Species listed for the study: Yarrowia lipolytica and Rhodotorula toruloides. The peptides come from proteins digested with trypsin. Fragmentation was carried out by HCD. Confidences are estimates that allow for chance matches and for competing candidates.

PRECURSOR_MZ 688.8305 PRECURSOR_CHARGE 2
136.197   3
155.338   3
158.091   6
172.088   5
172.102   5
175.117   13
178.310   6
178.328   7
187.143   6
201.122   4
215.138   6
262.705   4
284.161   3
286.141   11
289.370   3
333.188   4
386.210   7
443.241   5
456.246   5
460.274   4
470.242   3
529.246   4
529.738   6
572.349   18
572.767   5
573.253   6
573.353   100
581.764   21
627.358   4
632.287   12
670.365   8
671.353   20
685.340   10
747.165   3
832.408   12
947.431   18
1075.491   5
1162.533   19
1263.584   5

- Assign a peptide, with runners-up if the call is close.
  1) ITSQDFTNHASR	0.99

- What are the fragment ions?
  158.09 is y1-NH3+, 175.12 is y1+, 187.14 is a2+, 215.14 is b2+, 284.16 is b3-H2O+, 333.19 is y3+, 470.24 is y4+, 529.25 is y9-H2O++, 529.74 is y9-NH3++, 572.77 is y10-H2O++, 573.25 is y10-NH3++, 581.76 is y10++, 632.29 is y11++, 685.34 is y6+, 832.41 is y7+, 947.43 is y8+, 1075.49 is y9+, 1162.53 is y10+, 1263.58 is y11+